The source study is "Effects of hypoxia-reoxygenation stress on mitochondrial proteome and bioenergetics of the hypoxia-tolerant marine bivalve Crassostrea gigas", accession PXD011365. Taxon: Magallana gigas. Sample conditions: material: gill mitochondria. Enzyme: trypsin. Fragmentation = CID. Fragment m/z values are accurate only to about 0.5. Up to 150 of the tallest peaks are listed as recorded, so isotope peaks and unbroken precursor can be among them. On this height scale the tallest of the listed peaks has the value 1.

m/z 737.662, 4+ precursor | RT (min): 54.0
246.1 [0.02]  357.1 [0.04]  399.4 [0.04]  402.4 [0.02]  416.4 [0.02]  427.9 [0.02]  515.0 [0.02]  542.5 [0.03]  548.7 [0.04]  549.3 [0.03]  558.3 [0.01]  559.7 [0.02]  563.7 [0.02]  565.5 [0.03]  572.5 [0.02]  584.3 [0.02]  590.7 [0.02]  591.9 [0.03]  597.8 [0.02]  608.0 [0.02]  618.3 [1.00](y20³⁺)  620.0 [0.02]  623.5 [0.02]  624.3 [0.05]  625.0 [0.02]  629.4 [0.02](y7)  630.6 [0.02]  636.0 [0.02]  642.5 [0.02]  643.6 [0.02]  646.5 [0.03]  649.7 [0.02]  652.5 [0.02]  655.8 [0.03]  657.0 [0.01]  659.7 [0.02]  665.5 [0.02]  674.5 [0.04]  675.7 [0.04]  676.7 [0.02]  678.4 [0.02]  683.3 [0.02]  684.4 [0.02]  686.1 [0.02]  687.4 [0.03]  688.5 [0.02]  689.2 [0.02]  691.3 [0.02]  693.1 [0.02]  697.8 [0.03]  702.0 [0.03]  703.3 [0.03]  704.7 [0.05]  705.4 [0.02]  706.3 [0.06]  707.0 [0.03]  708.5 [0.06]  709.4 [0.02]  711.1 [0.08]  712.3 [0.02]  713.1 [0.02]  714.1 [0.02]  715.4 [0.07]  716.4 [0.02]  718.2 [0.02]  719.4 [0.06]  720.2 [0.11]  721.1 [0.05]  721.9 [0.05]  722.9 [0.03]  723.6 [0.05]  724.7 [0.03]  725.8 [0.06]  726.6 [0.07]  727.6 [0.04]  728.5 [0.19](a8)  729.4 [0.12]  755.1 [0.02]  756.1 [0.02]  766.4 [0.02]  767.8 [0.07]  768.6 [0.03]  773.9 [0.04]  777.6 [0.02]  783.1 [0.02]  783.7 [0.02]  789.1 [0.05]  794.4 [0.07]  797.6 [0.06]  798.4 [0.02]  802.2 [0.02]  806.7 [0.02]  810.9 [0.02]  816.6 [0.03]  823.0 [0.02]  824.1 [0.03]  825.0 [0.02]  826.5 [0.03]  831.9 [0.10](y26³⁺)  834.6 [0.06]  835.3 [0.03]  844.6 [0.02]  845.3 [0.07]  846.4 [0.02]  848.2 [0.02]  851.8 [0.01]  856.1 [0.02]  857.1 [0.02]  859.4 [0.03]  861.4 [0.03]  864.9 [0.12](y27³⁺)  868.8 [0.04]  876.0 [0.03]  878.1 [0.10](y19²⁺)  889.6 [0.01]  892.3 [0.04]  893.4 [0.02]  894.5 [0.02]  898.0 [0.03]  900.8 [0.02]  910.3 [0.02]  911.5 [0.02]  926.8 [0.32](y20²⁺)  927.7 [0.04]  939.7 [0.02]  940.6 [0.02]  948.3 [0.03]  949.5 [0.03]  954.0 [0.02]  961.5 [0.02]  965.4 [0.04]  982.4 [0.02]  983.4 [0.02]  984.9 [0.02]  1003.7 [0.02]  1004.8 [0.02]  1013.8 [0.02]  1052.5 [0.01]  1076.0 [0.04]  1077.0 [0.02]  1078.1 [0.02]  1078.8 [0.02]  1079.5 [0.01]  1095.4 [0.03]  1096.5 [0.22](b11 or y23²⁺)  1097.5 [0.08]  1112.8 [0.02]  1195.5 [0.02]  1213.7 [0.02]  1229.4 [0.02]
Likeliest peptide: GSIVVQN(deam)GQVLPPAPPPKLDAAPAAAAAPTK [0.30]; else something unlisted [0.70]